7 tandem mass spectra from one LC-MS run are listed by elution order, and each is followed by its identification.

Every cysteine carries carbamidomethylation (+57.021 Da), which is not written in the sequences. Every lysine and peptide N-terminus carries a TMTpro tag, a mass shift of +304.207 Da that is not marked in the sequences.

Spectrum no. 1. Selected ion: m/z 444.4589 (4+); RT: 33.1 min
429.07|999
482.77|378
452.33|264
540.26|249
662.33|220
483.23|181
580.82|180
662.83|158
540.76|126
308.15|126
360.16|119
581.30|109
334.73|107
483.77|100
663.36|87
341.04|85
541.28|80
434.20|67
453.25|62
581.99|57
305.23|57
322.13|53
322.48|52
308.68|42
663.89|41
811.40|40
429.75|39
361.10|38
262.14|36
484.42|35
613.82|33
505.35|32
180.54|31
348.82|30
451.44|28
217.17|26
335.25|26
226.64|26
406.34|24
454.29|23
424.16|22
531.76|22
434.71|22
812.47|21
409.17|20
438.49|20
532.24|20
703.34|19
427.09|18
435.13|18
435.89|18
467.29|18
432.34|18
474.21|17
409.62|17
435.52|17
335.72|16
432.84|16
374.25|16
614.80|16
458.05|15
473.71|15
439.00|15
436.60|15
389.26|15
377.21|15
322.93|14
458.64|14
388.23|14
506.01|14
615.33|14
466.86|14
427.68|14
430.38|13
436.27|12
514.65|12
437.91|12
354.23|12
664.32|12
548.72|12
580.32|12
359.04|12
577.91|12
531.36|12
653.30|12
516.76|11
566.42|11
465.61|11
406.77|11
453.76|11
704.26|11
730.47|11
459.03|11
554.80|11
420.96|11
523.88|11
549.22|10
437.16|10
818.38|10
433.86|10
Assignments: 262.14 -> y(2) +SR | 308.15 -> y(5)++ +THD | 434.20 -> y(7)++ +HD | 482.77 -> y(8)++ +P | 540.26 -> y(9)++ +D | 613.82 -> y(10)++ +F | 662.33 -> y(11)++ +P | 452.33 -> b(1) +M(+15.99) | 811.40 -> b(4) +PFD | 580.82 -> b(7)++ +PHD | 360.16 -> y(3)-NH3 | 424.16 -> a(1) | 361.10 -> y(3)-NH3 M+1 | 453.25 -> b(1) M+1 | 812.47 -> b(4) M+1
Plausible peptides:
1) M(+15.99)PFDPHDTHDSR 0.99
Molecular formula: C69[13C]7H112N20[15N]2O25S
Observed mass: 1773.806 Da

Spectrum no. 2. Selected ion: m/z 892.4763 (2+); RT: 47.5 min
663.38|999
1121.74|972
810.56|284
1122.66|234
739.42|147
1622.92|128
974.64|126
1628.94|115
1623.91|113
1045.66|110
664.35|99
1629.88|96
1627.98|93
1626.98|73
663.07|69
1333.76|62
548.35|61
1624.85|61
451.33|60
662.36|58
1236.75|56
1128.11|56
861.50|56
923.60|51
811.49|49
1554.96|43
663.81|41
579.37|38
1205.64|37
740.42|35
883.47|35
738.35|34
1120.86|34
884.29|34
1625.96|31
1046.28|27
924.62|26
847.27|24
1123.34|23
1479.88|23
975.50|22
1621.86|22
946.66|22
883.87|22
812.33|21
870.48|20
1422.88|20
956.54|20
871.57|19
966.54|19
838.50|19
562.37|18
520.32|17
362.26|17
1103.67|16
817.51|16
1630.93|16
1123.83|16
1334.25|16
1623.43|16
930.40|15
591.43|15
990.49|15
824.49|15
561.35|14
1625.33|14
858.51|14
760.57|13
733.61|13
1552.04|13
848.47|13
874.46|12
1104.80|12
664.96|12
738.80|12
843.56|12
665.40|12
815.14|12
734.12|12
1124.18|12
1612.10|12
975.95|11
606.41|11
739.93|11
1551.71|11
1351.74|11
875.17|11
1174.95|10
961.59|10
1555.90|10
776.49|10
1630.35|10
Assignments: 451.33 -> y(1) +K | 579.37 -> y(2) +Q | 739.42 -> y(3) +C | 810.56 -> y(4) +A | 923.60 -> y(5) +I | 1121.74 -> y(7) +PT | 1236.75 -> y(8) +D | 548.35 -> b(3) +GGE | 663.38 -> b(4) +D | 861.50 -> b(6) +PT | 974.64 -> b(7) +I | 1045.66 -> b(8) +A | 1205.64 -> b(9) +C | 1333.76 -> b(10) +Q | 946.66 -> a(7) | 883.47 -> parent-H2O++ | 811.49 -> y(4) M+1 | 924.62 -> y(5) M+1 | 975.50 -> b(7) M+1 | 1122.66 -> y(7) M+1
Plausible peptides:
1) GGEDPTIACQK 0.99
Molecular formula: C63[13C]14H128N16[15N]4O25S
From protein: N(4)-(Beta-N-acetylglucosaminyl)-L-asparaginase (AGA, H9EXP4)
Observed mass: 1782.938 Da

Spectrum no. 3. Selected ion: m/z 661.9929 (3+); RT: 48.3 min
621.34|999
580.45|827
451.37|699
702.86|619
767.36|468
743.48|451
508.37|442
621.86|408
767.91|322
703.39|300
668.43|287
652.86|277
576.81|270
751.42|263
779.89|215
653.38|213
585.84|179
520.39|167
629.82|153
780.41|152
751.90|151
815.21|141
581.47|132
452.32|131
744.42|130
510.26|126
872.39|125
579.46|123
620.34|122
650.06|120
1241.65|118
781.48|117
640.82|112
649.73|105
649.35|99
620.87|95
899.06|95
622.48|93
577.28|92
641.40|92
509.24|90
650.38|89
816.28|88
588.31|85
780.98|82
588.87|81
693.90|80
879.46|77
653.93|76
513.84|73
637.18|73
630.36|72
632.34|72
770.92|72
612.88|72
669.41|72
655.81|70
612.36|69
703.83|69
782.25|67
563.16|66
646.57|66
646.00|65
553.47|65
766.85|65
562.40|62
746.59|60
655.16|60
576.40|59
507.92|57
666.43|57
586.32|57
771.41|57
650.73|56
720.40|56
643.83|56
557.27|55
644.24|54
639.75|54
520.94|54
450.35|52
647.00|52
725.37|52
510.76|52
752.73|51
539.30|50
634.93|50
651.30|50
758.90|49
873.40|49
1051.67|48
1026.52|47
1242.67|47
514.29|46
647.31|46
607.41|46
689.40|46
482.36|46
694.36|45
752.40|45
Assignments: 451.37 -> y(1) +K | 580.45 -> y(2) +E | 743.48 -> y(3) +Y | 553.47 -> y(7)++ | 879.46 -> b(5) | 1026.52 -> b(6) +M(+15.99) | 585.84 -> b(8)++ +SG | 1241.65 -> b(9) +A | 702.86 -> b(10)++ +Y | 767.36 -> b(11)++ +E | 562.40 -> y(2)-H2O | 576.81 -> b(8)-H2O++ | 693.90 -> b(10)-H2O++ | 621.34 -> b(3) or b(9)++ | 452.32 -> y(1) M+1 | 581.47 -> y(2) M+1 | 744.42 -> y(3) M+1 | 1242.67 -> b(9) M+1
Plausible peptides:
1) GVCEEM(+15.99)SGAYEK 0.99
Molecular formula: C71[13C]14H136N16[15N]4O29S2
Observed mass: 1982.957 Da

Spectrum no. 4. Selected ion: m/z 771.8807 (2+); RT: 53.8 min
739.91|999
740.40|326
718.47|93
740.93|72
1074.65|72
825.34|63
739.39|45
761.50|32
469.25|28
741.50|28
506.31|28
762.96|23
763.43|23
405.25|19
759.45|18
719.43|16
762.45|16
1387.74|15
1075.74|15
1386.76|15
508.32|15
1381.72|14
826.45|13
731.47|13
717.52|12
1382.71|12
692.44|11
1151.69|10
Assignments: 469.25 -> y(3) +FM(+15.99)R | 825.34 -> y(6) +IQD | 506.31 -> b(2) +SN | 718.47 -> b(4) +PD | 1074.65 -> b(7) +IQD | 762.96 -> parent-H2O++ | 719.43 -> b(4) M+1 | 826.45 -> y(6) M+1 | 1075.74 -> b(7) M+1
Plausible peptides:
1) SNPDIQDFM(+15.99)R 0.90
Molecular formula: C59[13C]7H104N16[15N]2O22S
Observed mass: 1541.747 Da

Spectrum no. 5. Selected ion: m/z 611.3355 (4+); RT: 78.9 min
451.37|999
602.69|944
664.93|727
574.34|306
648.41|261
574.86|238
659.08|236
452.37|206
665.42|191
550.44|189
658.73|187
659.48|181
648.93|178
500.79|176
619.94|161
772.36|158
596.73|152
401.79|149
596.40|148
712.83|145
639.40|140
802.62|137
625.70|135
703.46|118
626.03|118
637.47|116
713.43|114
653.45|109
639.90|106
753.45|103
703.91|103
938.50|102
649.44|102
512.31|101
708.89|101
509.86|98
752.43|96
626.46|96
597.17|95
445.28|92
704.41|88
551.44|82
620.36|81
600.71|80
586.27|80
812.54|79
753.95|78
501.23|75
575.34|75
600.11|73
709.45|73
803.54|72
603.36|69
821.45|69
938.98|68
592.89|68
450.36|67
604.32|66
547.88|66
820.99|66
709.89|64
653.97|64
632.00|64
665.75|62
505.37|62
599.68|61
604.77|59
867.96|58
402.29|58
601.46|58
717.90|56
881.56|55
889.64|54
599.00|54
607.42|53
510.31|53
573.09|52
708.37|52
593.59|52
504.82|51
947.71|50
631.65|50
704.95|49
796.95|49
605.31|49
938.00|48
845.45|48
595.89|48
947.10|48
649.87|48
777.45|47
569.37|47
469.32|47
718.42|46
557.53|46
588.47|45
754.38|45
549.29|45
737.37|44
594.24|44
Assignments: 451.37 -> y(1) +K | 550.44 -> y(2) +V | 607.42 -> y(3) +G | 619.94 -> y(10)++ | 648.41 -> y(11)++ +G | 712.83 -> y(12)++ +E | 588.47 -> b(3) +AVL | 703.46 -> b(4) +D | 802.62 -> b(5) +V | 889.64 -> b(6) +S | 574.34 -> b(8)++ +EE | 602.69 -> b(9)++ +G | 653.45 -> b(10)++ +T | 753.45 -> b(12)++ +EA | 452.37 -> y(1) M+1 | 551.44 -> y(2) M+1 | 803.54 -> b(5) M+1
Plausible peptides:
1) AVLDVSEEGTEASAATGVK 0.99
Molecular formula: C92[13C]14H178N22[15N]4O38
Observed mass: 2441.313 Da

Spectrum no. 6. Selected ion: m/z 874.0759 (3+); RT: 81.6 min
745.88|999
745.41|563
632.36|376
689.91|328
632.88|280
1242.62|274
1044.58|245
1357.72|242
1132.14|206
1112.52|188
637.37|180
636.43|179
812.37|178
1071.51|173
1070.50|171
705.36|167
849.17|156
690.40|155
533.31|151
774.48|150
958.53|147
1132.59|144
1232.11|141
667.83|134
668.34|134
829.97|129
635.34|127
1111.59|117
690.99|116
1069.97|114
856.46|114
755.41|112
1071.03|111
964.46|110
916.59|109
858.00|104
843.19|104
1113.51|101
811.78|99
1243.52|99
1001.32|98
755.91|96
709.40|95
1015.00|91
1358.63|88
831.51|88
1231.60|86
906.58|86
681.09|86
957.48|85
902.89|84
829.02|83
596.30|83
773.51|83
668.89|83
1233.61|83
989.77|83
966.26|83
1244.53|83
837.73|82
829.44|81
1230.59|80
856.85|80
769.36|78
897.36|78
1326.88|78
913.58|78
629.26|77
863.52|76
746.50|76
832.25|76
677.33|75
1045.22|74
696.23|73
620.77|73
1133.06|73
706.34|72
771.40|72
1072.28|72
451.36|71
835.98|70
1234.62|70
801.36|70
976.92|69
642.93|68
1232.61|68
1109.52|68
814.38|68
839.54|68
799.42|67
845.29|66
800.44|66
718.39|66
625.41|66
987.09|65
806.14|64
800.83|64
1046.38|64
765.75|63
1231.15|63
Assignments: 533.31 -> y(4) | 705.36 -> y(6) +GD | 964.46 -> y(8) +CV | 1111.59 -> y(9) +F | 1242.62 -> y(10) +M | 1357.72 -> y(11) +D | 632.36 -> b(8)++ | 689.91 -> b(9)++ +D | 755.41 -> b(10)++ +M | 829.02 -> b(11)++ +F | 958.53 -> b(13)++ +CV | 987.09 -> b(14)++ +G | 1044.58 -> b(15)++ or b(6)-NH3 | 706.34 -> y(6) M+1 | 1243.52 -> y(10) M+1 | 1358.63 -> y(11) M+1
Plausible peptides:
1) QRPEVFSDDMFCVGDETQR 0.90
Molecular formula: C104[13C]7H171N29[15N]2O38S2
From protein: Complement C1r subcomponent-like protein (C1RL, H9EXP2)
Observed mass: 2619.206 Da

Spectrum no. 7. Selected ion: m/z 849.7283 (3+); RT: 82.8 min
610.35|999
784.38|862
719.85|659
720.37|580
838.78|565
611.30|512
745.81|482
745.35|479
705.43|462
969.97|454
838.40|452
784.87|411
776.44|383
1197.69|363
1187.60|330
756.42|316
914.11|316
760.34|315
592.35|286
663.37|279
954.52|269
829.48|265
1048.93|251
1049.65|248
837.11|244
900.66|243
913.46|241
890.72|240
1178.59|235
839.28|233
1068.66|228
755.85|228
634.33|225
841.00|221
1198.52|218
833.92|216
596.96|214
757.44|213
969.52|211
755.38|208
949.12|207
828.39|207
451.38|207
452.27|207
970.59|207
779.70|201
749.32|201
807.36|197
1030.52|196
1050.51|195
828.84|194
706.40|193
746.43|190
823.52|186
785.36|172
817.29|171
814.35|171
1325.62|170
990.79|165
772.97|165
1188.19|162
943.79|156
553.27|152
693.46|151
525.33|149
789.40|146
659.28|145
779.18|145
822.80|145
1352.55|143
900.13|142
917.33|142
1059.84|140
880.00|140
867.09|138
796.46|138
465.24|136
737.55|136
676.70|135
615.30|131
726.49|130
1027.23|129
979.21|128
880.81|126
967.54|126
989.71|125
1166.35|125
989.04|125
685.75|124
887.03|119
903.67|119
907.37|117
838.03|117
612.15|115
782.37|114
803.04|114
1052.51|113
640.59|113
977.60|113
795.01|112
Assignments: 452.27 -> y(3) +NYR | 553.27 -> y(4) +T | 610.35 -> y(5) +G | 838.40 -> y(7) +DL | 967.54 -> y(8) +E | 634.33 -> b(3) +DTL | 705.43 -> b(4) +A | 776.44 -> b(5) +A | 1049.65 -> b(7) +CL | 1178.59 -> b(8) +E | 755.38 -> b(11)++ +GNC | 969.52 -> b(15)++ | 592.35 -> y(5)-H2O | 611.30 -> y(5) M+1 | 1050.51 -> b(7) M+1
Plausible peptides:
1) DTLAACLEGNCAEDLGTNYR 0.99
Molecular formula: C98[13C]7H168N28[15N]2O39S2
Observed mass: 2546.163 Da

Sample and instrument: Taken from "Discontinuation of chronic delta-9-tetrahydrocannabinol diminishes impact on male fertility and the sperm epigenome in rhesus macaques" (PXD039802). The sample was taken from Macaca mulatta. Cleavage enzyme: trypsin. The mass spectrometer used for acquisition was Orbitrap Fusion. Low-resolution MS/MS; allow 0.5 m/z on fragment masses.